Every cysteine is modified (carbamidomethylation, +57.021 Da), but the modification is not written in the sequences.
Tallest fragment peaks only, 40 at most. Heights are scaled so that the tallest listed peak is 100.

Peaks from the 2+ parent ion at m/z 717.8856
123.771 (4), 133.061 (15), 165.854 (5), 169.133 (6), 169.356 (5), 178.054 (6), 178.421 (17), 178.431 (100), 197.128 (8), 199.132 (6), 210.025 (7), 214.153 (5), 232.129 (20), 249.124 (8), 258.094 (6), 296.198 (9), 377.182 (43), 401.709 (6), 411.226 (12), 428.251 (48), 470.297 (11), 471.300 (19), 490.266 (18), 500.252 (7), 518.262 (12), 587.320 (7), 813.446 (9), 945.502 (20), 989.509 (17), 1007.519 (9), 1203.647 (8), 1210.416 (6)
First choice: TFQIPGYTVPVVN
Conf.: confident
Elemental formula: C68H103N15O19 | Theoretical neutral mass: 1433.7555 Da | Intensity explained: 54% | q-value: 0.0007 | Order not fixed by the main ion series: T1-F2, G6-V9, P10-V11
What each peak is:
123.771 4 ?
133.061 15 y1
165.854 5 ?
169.133 6 internal VP-28
169.356 5 ?
178.054 6 ?
178.421 17 ?
178.431 100 ?
197.128 8 internal VP
199.132 6 ?
210.025 7 ?
214.153 5 ?
232.129 20 y2
249.124 8 b2
258.094 6 ?
296.198 9 internal VPV
377.182 43 b3
401.709 6 ?
411.226 12 y4-17
428.251 48 y4
470.297 11 ?
471.300 19 ?
490.266 18 b4
500.252 7 ?
518.262 12 internal PGYTV
587.320 7 b5
813.446 9 ?
945.502 20 y9
989.509 17 b9-18
1007.519 9 b9
1203.647 8 b11
1210.416 6 ?

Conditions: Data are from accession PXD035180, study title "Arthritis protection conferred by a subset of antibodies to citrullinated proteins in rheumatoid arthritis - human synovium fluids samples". The sample analysed here came from Homo sapiens. Experimental condition: material: synovial fluid, immunoprecipitated; clinical group: rheumatoid arthritis. Protease: trypsin. MS/MS on Orbitrap Fusion Lumos, fragmentation by HCD.